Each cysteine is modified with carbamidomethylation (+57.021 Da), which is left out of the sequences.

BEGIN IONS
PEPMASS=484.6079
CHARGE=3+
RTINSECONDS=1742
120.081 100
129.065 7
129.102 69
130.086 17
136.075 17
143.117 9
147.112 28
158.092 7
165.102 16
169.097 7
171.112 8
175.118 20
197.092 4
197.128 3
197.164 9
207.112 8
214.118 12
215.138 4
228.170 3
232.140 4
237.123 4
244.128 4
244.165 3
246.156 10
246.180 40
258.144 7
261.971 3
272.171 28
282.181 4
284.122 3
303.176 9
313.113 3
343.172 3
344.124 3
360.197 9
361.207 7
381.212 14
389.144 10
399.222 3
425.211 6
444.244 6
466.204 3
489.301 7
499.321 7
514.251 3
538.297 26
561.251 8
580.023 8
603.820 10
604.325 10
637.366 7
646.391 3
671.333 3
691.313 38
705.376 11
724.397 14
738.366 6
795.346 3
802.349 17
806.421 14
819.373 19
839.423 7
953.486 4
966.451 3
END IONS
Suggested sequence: KIGLSFTTDKDVK, near certain, 99%
Modified residues: none
Calculated mass: 1450.8031 Da
Error: -0.9 ppm
Bonds covered: 8 of 12
Protein match: Dolichyl-diphosphooligosaccharide--protein glycosyltransferase subunit WBP1 (WBP1, P33767)
Protein positions: 361-373
Neutral mass: 1450.802 Da
Peak annotations: 120.081 is immonium F, 129.102 is y1-H2O+, 130.086 is y1-NH3+, 147.112 is y1+, 228.170 is y2-H2O+, 246.180 is y2+, 258.144 is GLS internal, 282.181 is b3-NH3+, 361.207 is y3+, 489.301 is y4+, 499.321 is b5+, 603.820 is b11++, 604.325 is y5+, 646.391 is b6+, 705.376 is y6+, 806.421 is y7+, 953.486 is y8+

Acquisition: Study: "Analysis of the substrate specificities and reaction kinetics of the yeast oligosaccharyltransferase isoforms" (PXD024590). The sample is from Saccharomyces cerevisiae. Conditions of this sample: strain: BY4742 derivative; material: purified oligosaccharyltransferase complex; genotype: OST3 complex only (ost6 deletion, OST3 overexpression, OST4-1D4 tag); extract: tryptic peptides, EndoH deglycosylated. The digestion used trypsin. Data were collected with HCD fragmentation on Q Exactive.